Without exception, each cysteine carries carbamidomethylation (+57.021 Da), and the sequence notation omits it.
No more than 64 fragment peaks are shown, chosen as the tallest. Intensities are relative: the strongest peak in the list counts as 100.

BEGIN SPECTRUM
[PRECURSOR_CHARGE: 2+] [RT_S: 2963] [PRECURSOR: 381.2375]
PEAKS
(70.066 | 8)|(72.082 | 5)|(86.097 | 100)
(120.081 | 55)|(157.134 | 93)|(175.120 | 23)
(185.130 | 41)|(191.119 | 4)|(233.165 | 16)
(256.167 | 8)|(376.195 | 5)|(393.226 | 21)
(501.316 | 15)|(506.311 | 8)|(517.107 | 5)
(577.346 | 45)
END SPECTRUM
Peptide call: ALAIAFR [95%]
Elemental formula: C36H60N10O8
Bonds covered: 4 of 6
Observed mass: 760.460 Da
Order taken from the database: A1-L2, A5-F6
Peak labels:
86.097 immonium L/I
120.081 immonium F
157.134 a2
175.120 y1
185.130 b2
256.167 b3
393.226 y3
506.311 y4
577.346 y5

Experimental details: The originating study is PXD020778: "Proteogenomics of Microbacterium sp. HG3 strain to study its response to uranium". Origin (species): Microbacterium sp. Proteolytic enzyme: trypsin. For these measurements the instrument was Q Exactive HF.